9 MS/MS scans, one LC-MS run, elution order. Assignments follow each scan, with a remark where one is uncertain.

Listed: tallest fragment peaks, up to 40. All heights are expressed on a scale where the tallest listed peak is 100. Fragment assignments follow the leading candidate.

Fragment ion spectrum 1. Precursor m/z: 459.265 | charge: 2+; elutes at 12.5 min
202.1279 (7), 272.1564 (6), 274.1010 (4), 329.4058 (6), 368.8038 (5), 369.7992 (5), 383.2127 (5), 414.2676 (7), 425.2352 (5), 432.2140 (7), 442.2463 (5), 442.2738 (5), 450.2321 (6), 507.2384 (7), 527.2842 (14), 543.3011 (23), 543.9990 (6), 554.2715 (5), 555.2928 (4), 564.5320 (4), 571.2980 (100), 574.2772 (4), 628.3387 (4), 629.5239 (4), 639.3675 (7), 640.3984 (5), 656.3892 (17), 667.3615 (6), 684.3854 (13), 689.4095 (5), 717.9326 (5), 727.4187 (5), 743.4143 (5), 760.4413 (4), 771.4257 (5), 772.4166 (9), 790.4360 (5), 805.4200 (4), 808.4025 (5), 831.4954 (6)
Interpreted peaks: -
Leading candidate: not identified

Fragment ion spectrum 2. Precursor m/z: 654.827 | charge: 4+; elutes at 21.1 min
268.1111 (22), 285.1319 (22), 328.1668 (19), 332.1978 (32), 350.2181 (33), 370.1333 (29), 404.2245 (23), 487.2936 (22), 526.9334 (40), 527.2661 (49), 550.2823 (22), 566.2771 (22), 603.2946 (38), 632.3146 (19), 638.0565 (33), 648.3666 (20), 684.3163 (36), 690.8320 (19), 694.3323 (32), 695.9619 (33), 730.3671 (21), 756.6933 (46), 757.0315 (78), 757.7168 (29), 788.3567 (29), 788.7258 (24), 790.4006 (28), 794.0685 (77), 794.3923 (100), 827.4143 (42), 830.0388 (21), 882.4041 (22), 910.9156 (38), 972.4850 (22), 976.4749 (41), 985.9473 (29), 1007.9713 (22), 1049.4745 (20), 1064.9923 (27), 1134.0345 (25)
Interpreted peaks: -
Leading candidate: not identified

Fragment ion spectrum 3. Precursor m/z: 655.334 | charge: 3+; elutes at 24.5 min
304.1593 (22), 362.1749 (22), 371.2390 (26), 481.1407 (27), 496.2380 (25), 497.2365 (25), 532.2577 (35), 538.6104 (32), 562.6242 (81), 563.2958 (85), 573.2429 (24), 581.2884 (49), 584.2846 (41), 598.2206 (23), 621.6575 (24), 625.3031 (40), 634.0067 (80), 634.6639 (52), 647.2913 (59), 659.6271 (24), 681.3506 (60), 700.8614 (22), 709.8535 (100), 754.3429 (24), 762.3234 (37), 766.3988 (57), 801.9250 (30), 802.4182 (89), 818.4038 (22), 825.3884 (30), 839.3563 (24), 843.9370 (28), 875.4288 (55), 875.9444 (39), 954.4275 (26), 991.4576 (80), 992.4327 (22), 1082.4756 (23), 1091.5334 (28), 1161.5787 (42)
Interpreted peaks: -
Leading candidate: not identified

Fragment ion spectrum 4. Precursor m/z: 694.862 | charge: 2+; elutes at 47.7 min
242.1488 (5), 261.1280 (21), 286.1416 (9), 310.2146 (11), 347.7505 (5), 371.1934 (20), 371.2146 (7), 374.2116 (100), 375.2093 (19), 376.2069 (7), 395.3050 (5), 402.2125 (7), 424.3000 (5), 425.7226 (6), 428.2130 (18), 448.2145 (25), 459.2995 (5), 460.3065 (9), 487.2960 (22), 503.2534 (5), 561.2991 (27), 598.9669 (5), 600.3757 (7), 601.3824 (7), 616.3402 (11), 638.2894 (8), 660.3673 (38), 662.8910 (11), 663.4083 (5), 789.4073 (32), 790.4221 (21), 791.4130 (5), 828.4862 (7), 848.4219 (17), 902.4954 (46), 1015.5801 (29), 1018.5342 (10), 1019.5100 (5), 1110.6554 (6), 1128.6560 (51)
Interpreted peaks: -
Leading candidate: no peptide assigned
Some peaks fit a peptide that may have been co-isolated: LM[+15.9949]LLLEVISGER (2+), giving 261.1280 -> b2 | 374.2116 -> b3 | 448.2145 -> y4 | 487.2960 -> b4 | 561.2991 -> y5 | 600.3757 -> b5 | 660.3673 -> y6 | 789.4073 -> y7 | 828.4862 -> b7 | 902.4954 -> y8 | 1015.5801 -> y9 | 1128.6560 -> y10

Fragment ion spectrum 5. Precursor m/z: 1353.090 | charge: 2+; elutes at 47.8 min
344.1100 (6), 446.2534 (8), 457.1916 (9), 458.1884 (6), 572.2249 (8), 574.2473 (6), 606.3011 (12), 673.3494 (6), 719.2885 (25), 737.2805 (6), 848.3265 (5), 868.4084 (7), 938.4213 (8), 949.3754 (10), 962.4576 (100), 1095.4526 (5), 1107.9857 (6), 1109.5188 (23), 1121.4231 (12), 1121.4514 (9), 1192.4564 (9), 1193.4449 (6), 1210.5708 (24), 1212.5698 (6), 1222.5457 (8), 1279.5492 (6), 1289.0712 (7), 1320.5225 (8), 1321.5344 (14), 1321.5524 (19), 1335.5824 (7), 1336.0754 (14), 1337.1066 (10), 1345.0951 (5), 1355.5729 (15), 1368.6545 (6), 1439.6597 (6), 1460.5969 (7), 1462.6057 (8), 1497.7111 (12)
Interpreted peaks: -
Leading candidate: unidentified

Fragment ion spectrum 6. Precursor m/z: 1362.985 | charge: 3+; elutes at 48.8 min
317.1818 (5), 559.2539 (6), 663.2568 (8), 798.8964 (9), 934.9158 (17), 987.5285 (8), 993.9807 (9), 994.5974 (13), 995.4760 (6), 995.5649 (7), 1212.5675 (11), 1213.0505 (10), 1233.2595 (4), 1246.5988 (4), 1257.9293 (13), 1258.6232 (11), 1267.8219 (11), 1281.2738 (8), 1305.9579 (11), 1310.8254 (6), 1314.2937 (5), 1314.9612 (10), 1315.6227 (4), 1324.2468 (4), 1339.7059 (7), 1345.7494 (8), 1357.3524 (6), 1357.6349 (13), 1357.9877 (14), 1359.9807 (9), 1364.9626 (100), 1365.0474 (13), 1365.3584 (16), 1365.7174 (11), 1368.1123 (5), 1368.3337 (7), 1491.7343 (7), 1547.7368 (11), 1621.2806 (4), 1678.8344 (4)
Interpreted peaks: 1212.5675 -> y23^2+ | 993.9807 -> b18^2+ | 663.2568 -> b6 | 317.1818 -> y3 | 1621.2806 -> b30^2+
Leading candidate: ADEAFEALRIEPFSSPPELPDVMKPQDSGSSANEQAVQ (tentative, 60%)

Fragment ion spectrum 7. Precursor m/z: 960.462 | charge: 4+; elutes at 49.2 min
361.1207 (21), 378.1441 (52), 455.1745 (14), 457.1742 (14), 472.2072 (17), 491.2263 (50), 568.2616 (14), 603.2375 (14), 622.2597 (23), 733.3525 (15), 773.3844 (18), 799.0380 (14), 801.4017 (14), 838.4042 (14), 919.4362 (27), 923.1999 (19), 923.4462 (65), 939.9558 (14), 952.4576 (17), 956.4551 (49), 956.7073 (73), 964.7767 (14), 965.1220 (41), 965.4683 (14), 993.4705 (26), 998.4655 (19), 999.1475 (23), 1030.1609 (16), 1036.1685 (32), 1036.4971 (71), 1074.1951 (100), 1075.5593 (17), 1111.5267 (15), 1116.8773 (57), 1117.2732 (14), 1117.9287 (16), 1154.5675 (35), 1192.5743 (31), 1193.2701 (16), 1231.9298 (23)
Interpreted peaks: 1036.4971 -> b27^3+ isotope | 1116.8773 -> b29^3+ | 378.1441 -> y3 | 491.2263 -> y4 | 1154.5675 -> b30^3+ | 1036.1685 -> b27^3+ | 1192.5743 -> b31^3+ | 361.1207 -> y3-17 | 998.4655 -> b26^3+ | 952.4576 -> b17-18^2+ | 1075.5593 -> y9 | 733.3525 -> y6 | 964.7767 -> b25^3+ | 603.2375 -> y5-17
Leading candidate: SIDDLEEKVAHAKEENLSMHQMLDQTLLELNNM (tentative, 55%)

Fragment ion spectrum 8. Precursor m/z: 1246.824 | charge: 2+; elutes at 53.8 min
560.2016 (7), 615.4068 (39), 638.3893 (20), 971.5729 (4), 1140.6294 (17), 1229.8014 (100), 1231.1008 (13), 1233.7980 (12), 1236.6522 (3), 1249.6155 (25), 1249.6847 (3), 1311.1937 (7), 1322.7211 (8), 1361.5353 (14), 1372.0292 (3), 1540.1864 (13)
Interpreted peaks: -
Leading candidate: no confident match

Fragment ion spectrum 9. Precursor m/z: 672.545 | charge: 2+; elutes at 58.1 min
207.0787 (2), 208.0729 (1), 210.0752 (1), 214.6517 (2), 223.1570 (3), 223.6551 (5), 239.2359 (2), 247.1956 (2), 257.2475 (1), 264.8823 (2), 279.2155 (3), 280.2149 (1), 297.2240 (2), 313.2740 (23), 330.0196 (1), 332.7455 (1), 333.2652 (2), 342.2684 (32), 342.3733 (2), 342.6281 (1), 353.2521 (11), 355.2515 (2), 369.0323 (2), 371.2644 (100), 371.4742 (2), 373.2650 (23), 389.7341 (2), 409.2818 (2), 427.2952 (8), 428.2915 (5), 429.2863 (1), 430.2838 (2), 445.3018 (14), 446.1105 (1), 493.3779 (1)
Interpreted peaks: -
Leading candidate: unknown

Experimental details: Material from Ovis aries was analysed. The sample was digested using trypsin. Instrument of acquisition: timsTOF Pro.